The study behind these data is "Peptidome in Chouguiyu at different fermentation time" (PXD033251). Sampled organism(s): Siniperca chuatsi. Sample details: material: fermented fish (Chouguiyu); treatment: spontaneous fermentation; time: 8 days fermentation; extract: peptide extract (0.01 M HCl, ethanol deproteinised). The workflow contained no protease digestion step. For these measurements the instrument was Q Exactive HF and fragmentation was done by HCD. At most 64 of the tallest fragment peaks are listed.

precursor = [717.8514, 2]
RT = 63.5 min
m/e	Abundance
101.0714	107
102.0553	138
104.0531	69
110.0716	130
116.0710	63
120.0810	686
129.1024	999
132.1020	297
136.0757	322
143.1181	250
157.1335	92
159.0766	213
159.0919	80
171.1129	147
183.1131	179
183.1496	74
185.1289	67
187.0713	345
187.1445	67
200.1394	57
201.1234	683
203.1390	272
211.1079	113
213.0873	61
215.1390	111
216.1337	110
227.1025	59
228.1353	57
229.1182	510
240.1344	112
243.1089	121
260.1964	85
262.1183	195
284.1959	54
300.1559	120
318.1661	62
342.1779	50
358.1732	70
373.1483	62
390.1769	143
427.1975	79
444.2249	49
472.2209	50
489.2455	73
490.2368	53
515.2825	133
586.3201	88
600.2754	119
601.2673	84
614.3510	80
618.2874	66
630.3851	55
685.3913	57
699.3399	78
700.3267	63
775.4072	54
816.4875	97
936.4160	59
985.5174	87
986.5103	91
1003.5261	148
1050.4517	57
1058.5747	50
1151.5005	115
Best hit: GIITNWDDMEKI
Confidence: highly likely
Monoisotopic mass: 1433.6861 Da
Precursor mass error: +1.5 ppm
Protein: Skeletal muscle alpha-actin (Q6TKP3)
Protein positions: 76-87
Measured neutral mass: 1433.688 Da
Order not fixed by the main ion series: G1-I2, W6-E10
Assigned peaks: y1 = 132.10; y2 = 260.20; y7 = 936.42; y8 = 1050.45; y9 = 1151.50; b2 = 171.11; b3 = 284.20; y5-NH3 = 618.29; a2 = 143.12; immonium E = 102.06; immonium M = 104.05; immonium W = 159.09